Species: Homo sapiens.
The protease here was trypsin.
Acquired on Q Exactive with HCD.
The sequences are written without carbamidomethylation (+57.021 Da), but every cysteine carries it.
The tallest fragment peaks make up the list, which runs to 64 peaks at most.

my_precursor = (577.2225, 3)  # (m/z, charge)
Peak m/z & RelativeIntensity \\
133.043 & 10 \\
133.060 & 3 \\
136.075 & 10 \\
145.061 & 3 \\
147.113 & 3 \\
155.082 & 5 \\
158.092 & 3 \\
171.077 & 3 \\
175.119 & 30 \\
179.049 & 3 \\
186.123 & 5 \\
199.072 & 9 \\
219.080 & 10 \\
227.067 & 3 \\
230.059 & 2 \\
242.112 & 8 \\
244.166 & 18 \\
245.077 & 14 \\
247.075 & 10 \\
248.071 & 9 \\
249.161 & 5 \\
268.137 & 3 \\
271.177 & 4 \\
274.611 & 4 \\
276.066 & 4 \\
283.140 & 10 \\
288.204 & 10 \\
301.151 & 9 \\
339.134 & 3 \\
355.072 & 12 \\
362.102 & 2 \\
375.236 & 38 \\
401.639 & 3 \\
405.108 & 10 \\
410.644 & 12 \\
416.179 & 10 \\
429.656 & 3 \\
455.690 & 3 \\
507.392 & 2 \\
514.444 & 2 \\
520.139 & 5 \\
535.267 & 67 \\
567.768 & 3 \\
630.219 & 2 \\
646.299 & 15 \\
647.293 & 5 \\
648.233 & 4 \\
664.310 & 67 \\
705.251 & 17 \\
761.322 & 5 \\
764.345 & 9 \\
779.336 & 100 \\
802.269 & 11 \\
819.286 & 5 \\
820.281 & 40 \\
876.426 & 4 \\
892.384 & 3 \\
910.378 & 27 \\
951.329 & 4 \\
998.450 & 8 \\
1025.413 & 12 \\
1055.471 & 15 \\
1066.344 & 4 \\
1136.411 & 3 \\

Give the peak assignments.
y1 175.119, y2 288.204, y3 375.236, y4 535.267, y4++ 268.137, y5 664.310, y6 779.336, y7 910.378, y7++ 455.690, y8 1025.413, b3 301.151, b4 416.179, b6 705.251, b7 820.281, b7++ 410.644, b8 951.329, b9 1066.344, y1-NH3 158.092, y2-NH3 271.177, y5-H2O 646.299, y6-H2O 761.322, b3-H2O 283.140, b7-H2O 802.269, b7-H2O++ 401.639, a2 145.061, int(GK) 186.123, int(DM-CO) 219.080, int(ED-H2O) 227.067, int(CS-H2O) 230.059, int(ED) 245.077, int(DM) 247.075, int(CS) 248.071, int(N[Deamidated]C) 276.066, int(DMD) 362.102, int(N[Deamidated]CE) 405.108, int(N[Deamidated]CED) 520.139, C(cam) immonium 133.043

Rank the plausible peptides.
  DGKN[Deamidated]CEDMDECSIR 99%